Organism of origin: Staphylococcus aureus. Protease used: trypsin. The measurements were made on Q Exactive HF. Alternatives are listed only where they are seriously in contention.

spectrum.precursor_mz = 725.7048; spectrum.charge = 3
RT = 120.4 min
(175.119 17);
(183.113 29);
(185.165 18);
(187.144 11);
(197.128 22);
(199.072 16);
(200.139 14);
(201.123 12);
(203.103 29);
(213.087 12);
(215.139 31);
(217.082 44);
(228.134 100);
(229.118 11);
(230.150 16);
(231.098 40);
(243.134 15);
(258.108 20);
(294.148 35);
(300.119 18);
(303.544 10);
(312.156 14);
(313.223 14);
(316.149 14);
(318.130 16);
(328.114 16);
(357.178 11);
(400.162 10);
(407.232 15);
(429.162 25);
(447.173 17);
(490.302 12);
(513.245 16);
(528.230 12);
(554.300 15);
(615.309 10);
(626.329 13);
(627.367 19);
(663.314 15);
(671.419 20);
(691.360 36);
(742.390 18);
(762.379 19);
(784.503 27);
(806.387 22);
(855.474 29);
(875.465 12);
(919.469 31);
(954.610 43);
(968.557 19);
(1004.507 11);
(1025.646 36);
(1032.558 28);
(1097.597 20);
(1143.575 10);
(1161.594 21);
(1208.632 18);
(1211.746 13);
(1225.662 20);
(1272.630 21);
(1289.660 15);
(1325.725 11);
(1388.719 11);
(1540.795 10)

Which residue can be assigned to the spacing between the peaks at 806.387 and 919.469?
The gap is 113.082, which matches leucine or isoleucine (L/I), residue mass 113.084.

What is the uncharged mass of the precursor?
The value is 2174.093 Da, the product of (m/z − 1.00728) and 3.

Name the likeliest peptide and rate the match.
AGVITESEVQEIIDHFIM(+15.99)K
Conf.: 0.99

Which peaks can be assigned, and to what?
228.134 -> b3, 691.360 -> y5, 294.148 -> y2, 919.469 -> y7, 855.474 -> y7-CH4SO, 1032.558 -> y8, 806.387 -> y6, 1161.594 -> y9, 1272.630 -> y10-NH3, 1225.662 -> y10-CH4SO, 1097.597 -> y9-CH4SO, 968.557 -> y8-CH4SO, 742.390 -> y6-CH4SO, 300.119 -> int(TES-H2O), 447.173 -> int(TESE), 513.245 -> int(IDHF), 318.130 -> int(TES), 230.150 -> y2-CH4SO, 1289.660 -> y10, 554.300 -> y4, 407.232 -> y3, 316.149 -> int(SEV), 200.139 -> a3, 490.302 -> y4-CH4SO, 1388.719 -> y11, 357.178 -> int(EVQ), 1540.795 -> y13-CH4SO, 400.162 -> int(DHF)

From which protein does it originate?
Formate acetyltransferase (pflB, Q99WZ7), residues 289 to 307.